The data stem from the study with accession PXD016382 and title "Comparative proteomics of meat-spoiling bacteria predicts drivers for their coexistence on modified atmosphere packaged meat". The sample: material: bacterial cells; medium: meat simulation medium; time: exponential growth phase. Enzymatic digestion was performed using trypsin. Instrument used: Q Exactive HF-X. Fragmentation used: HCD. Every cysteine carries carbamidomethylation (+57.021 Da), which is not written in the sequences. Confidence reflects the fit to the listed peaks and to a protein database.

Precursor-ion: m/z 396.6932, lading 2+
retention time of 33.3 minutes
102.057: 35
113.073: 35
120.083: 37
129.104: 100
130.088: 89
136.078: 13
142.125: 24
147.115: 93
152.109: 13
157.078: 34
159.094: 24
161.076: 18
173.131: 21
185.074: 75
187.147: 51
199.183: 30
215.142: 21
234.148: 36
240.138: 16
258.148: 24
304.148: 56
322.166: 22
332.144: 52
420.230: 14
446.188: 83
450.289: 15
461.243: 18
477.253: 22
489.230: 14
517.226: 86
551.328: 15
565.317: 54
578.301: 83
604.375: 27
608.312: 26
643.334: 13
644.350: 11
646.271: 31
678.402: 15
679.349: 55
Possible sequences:
1) TETEGQK: low
2) TTENAEK: very low
Measured neutral mass: 791.372 Da
What each peak is, assuming the first:
mz,ion
130.088,y1-NH3
147.115,y1
258.148,y2-NH3
304.148,a3
332.144,b3
461.243,y4
646.271,b6